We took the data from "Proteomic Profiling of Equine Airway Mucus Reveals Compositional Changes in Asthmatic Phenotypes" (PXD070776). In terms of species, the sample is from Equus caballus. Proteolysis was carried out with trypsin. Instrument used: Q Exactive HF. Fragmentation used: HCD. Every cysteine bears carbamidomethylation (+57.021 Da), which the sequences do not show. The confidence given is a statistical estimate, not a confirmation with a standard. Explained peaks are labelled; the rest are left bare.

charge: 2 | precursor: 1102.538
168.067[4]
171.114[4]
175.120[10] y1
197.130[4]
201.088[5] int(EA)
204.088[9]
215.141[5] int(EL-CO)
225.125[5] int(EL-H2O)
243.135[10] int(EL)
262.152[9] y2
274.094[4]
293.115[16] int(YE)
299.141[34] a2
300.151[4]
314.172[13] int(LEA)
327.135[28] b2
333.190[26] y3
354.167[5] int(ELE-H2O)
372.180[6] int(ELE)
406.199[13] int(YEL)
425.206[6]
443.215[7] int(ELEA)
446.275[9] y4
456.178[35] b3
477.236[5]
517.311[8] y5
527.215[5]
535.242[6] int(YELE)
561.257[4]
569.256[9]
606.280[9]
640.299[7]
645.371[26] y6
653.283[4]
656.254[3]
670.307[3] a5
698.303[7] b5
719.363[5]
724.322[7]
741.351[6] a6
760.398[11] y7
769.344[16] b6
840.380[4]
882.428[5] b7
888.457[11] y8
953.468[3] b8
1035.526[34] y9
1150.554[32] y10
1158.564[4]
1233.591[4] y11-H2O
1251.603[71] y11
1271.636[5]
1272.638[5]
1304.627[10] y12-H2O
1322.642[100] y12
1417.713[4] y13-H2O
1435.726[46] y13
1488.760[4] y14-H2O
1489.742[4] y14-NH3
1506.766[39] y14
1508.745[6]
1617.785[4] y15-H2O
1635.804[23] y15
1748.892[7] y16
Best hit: YYELEALATDFQDQAIASR
P(correct): 99%
Alternatives: none in contention
PTMs: none
Matched intensity: 86%
Bonds covered: 17 of 18
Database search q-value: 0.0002
Organism: Equus caballus
Order not fixed by the main ion series: none